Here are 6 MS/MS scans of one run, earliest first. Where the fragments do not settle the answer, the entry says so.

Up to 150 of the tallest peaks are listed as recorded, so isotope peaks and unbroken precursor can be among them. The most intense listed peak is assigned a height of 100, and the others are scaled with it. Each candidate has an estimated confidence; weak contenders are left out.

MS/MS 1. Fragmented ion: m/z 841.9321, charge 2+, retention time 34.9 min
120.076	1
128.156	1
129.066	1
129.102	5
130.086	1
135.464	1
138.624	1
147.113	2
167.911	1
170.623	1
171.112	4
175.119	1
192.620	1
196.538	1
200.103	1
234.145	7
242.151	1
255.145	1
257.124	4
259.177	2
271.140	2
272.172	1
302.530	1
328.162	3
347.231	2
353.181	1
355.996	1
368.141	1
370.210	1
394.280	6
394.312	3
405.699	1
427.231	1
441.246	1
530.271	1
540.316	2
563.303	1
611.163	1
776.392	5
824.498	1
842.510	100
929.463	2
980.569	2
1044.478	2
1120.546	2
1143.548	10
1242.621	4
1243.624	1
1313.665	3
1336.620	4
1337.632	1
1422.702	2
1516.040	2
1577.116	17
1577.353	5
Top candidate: IGAQAVVDSEKSEISK, carrying a sodium ion in place of a proton (+21.982 Da) at an undetermined site (0.90)
Protein's organism: Schistosoma mansoni
Labelled peaks: internal GA 129.066 | y1-H2O 129.102 | y1-NH3 130.086 | y1 147.113 | b2 171.112 | internal AQ 200.103 | y2 234.145 | b3 242.151 | internal GAQ 257.124 | internal AQA 271.140 | internal GAQA 328.162 | y3 347.231 | b4-NH3 353.181 | b4 370.210 | b5 441.246 | b6 540.316 | y5 563.303 | b8 776.392 | y9 1044.478 | b11 1120.546 | y10 1143.548 | y11 1242.621 | y11 isotope 1243.624 | y12 1313.665 | b13 1336.620 | b13 isotope 1337.632

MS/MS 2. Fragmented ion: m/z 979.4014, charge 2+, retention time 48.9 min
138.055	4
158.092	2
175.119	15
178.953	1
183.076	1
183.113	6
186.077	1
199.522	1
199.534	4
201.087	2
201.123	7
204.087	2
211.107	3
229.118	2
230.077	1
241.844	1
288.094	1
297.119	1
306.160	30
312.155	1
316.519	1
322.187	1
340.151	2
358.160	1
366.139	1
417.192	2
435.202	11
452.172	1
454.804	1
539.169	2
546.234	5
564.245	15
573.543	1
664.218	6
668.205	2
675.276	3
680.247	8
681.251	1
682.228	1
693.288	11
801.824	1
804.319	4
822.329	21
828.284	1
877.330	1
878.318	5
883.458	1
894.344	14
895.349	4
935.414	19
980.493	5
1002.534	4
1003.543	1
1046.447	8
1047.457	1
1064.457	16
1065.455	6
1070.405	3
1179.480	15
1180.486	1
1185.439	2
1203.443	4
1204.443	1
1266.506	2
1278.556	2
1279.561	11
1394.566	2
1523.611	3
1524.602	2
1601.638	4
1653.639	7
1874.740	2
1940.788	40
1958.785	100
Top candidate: EVEANDVDEIEEEEMR, carrying a sodium ion in place of a proton (+21.982 Da) at an undetermined site (0.90)
Protein's organism: Schistosoma mansoni
Labelled peaks: y1-NH3 158.092 | y1 175.119 | internal EA-H2O 183.076 | internal EA 201.087 | a2 201.123 | b2-H2O 211.107 | b2 229.118 | y2 306.160 | b3-H2O 340.151 | b3 358.160 | y3-H2O 417.192 | y3 435.202 | y4-H2O 546.234 | y4 564.245 | y5-H2O 675.276 | b6 680.247 | b6 isotope 681.251 | y5 693.288 | y6-H2O 804.319 | y6 822.329 | b8 894.344 | b8 isotope 895.349 | y7 935.414 | y8-H2O 1046.447 | y8-H2O isotope 1047.457 | y8 1064.457 | y8 isotope 1065.455 | y9 1179.480 | y9 isotope 1180.486 | y10 1278.556 | b12 1394.566 | b13 1523.611 | b13 isotope 1524.602

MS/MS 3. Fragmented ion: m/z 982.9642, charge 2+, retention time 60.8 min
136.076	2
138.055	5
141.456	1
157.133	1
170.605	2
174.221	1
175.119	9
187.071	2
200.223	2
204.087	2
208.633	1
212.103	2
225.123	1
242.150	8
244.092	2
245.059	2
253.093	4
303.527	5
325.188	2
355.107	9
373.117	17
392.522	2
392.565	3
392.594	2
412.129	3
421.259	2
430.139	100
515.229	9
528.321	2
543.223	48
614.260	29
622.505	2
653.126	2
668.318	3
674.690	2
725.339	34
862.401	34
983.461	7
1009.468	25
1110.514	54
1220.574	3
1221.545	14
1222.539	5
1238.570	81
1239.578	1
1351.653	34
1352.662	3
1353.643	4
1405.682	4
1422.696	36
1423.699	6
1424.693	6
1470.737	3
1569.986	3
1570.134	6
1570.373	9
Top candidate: C[Pyro-carbamidomethyl]TQGLAIQTFHGSC[Carbamidomethyl]FVR (0.75)
Labelled peaks: y1 175.119 | internal IQ 242.150 | b2 245.059 | b3-H2O 355.107 | b3 373.117 | b4-H2O 412.129 | y3 421.259 | b4 430.139 | a5 515.229 | b5 543.223 | b6 614.260 | y5 668.318 | y6 725.339 | y7 862.401 | y8 1009.468 | y9 1110.514 | y10-NH3 1221.545 | y10-NH3 isotope 1222.539 | y10 1238.570 | y10 isotope 1239.578 | y11 1351.653 | y11 isotope 1352.662 | y12 1422.696 | y12 isotope 1423.699 | y12 2nd isotope 1424.693

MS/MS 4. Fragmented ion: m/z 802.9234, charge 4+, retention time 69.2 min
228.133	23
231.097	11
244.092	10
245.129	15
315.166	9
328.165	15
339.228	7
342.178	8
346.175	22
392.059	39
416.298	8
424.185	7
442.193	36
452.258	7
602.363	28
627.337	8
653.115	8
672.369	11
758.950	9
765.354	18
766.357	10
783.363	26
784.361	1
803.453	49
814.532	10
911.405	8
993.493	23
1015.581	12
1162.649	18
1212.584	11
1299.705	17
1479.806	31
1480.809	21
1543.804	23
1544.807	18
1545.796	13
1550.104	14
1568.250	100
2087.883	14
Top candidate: INNPTQDPLPFTVNLPM[Oxidation]HFSNLVGEIKR isolated at M+1 (0.50); else INNPTQDPLPFTVNLP[Oxidation]MHFSNLVGEIKR isolated at M+1 (0.35)
Labelled peaks (top candidate): b2 228.133 | internal TVN 315.166 | internal PFT-H2O 328.165 | b3 342.178 | internal PFT 346.175 | y3 416.298 | internal PTQD 442.193 | y5 602.363 | internal PFTVNL 672.369 | b7-H2O 765.354 | b7-H2O isotope 766.357 | b7 783.363 | b7 isotope 784.361 | b9 993.493 | y9 1015.581 | y10 1162.649 | y11 1299.705 | y13-CH4SO 1479.806 | y13-CH4SO isotope 1480.809 | y13 1543.804 | y13 isotope 1544.807

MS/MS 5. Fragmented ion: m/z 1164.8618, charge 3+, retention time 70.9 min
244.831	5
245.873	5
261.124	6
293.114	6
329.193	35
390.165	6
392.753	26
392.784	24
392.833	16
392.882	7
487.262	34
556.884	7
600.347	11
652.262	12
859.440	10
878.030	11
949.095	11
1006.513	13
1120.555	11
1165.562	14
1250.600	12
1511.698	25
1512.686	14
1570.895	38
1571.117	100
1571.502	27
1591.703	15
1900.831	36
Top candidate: GDKFLEHDFAC[Carbamidomethyl]GITPYEFDENFC[Carbamidomethyl]VIGTPGR isolated at M+1 (0.90)
Calculated mass: 3490.5598 Da | Protein's organism: Schistosoma mansoni
Labelled peaks: y3 329.193 | internal PYE 390.165 | y5 487.262 | y6 600.347 | internal PYEFD 652.262 | y8 859.440 | y9 1006.513 | y10 1120.555 | y13 1511.698

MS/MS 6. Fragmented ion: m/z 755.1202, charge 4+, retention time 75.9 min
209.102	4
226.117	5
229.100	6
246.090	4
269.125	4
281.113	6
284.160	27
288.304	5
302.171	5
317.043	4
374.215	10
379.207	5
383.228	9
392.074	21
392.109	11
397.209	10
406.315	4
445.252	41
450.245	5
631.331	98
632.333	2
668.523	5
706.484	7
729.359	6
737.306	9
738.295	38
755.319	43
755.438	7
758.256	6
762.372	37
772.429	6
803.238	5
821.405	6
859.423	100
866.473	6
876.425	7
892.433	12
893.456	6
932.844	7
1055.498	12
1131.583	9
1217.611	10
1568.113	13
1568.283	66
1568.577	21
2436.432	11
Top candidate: LQHAWNAAYLDN[Deamidated]KWALFDPMWAAQR (0.55); else LQHAWNAAYLDNKWALFDPMWAAQR isolated at M+1 (0.35)
Protein's organism: Schistosoma mansoni
Labelled peaks (top candidate): internal HA 209.102 | internal PM 229.100 | y3 374.215 | b3 379.207 | y4 445.252 | b4 450.245 | y5 631.331 | y5 isotope 632.333 | y6 762.372 | b7 821.405 | y7 859.423 | b8 892.433 | b9 1055.498

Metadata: The origin of the sample is Schistosoma mansoni. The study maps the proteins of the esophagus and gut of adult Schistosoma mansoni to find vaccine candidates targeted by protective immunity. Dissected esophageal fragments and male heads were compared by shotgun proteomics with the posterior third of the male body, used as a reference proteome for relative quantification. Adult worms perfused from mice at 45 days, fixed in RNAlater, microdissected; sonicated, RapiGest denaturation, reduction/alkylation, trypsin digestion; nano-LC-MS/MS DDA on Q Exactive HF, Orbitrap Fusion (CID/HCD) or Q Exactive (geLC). Experimental condition: material: esophageal fragment; time: adult, 45 days after mouse infection. Digest: trypsin.